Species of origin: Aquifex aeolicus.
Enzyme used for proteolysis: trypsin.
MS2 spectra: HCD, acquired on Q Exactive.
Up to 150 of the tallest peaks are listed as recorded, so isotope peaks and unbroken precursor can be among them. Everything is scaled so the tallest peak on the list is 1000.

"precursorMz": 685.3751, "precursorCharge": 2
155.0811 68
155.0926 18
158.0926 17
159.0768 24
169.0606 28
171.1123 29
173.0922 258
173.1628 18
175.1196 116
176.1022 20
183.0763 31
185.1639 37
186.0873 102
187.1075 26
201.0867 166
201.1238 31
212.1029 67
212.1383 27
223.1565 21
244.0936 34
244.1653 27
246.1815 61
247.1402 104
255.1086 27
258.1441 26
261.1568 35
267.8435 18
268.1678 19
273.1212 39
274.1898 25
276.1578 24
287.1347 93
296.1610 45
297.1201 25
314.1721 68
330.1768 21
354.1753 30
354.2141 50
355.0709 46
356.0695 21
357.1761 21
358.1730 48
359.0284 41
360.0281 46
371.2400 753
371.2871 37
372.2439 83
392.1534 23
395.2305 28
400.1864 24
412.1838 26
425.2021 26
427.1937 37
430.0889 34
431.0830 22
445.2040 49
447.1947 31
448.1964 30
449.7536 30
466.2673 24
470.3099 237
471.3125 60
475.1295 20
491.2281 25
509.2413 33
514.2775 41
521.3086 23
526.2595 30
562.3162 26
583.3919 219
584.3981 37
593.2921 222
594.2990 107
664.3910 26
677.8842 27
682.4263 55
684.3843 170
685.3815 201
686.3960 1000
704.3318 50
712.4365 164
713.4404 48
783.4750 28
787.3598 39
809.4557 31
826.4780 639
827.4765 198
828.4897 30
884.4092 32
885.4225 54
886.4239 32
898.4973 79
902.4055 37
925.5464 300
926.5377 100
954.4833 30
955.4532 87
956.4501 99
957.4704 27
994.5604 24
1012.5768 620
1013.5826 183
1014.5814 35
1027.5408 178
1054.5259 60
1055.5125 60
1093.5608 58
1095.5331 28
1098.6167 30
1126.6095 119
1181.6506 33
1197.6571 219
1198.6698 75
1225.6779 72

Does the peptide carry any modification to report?
No modifications to list.

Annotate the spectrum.
155.0811: b(2)-H2O+, 158.0926: y(1)-NH3+, 159.0768: internal-TG, 173.0922: b(2)+, 175.1196: y(1)+, 186.0873: internal-GQ, 187.1075: internal-SV, 212.1029: b(3)-H2O+, 244.0936: internal-NE, 255.1086: internal-GQS-H2O, 273.1212: internal-GQS, 274.1898: y(2)+, 287.1347: internal-TGQ, 330.1768: a(4)+, 354.2141: y(3)-NH3+, 357.1761: internal-NEI, 358.1730: b(4)+, 371.2400: y(3)+, 372.2439: y(3)+ isotope, 427.1937: b(5)-H2O+, 445.2040: b(5)+, 470.3099: y(4)+, 471.3125: y(4)+ isotope, 526.2595: b(6)-H2O+, 583.3919: y(5)+, 584.3981: y(5)+ isotope, 712.4365: y(6)+, 713.4404: y(6)+ isotope, 787.3598: b(8)+, 809.4557: y(7)-NH3+, 826.4780: y(7)+, 827.4765: y(7)+ isotope, 925.5464: y(8)+, 994.5604: y(9)-H2O+, 1012.5768: y(9)+, 1013.5826: y(9)+ isotope, 1014.5814: y(9)+ 2nd isotope, 1197.6571: y(11)+, 1198.6698: y(11)+ isotope

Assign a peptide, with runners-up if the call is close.
ATGQSVNEIVPVR (0.99)
Probably co-isolated: EAIVAYQPGYEK, 2+, precursor 684.35. Ions: 201.0867: b(2)+, 276.1578: y(2)+, 314.1721: b(3)+, 593.2921: y(5)+, 884.4092: y(7)+, 955.4532: y(8)+, 1054.5259: y(9)+